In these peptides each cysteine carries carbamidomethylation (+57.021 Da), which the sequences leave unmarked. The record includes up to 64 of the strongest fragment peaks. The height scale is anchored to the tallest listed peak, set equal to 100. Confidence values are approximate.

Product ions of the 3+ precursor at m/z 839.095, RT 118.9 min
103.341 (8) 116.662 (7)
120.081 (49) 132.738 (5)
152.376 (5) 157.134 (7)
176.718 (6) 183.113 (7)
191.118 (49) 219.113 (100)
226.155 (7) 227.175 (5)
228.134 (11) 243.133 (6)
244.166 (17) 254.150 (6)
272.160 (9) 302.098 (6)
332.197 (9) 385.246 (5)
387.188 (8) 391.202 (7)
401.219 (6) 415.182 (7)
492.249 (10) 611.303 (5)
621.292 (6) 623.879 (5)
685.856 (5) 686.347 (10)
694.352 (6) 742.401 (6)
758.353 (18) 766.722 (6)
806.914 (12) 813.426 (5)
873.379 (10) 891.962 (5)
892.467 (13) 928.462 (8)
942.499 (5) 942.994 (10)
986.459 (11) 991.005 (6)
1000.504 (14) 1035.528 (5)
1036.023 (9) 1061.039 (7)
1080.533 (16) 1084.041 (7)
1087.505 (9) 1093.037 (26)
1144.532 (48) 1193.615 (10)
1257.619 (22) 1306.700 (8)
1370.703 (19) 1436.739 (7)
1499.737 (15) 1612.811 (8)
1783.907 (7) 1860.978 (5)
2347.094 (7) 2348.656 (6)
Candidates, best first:
1) FALNADTGLLELLGTLDHETM(ox)PK [99%]
Mods: oxidation on M21
Intensity explained: 74%
Bonds covered: 18 of 22
Precursor neutral mass: 2514.263 Da
Ion assignments:
120.081  Imm-F
191.118  a2
219.113  b2
226.155  y2-H2O
227.175  internal LL
228.134  internal LN
243.133  internal LE
244.166  y2
254.150  internal TGL-H2O
272.160  internal TGL
332.197  b3
385.246  internal TGLL
387.188  internal DTGL
391.202  y3
492.249  y4
621.292  y5
685.856  y12(2+)
694.352  y6-CH4SO
758.353  y6
806.914  y14(2+)
873.379  y7
891.962  y16(2+)
942.499  y17(2+)
942.994  y17(2+) isotope
986.459  y8
991.005  y18-H2O(2+)
1035.528  y19(2+)
1036.023  y19(2+) isotope
1080.533  y10-CH4SO
1084.041  y20-NH3(2+)
1087.505  y9
1144.532  y10
1193.615  y11-CH4SO
1257.619  y11
1306.700  y12-CH4SO
1370.703  y12
1499.737  y13
1612.811  y14

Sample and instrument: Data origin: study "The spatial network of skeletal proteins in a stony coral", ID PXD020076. Biological source: Stylophora pistillata. Recorded for this sample: material: skeleton (cleaned skeletal powder); treatment: BS3 cross-linking; extract: EDTA-soluble skeletal organic matrix. Cleavage enzyme: trypsin. The mass spectrometer used for acquisition was Q Exactive HF.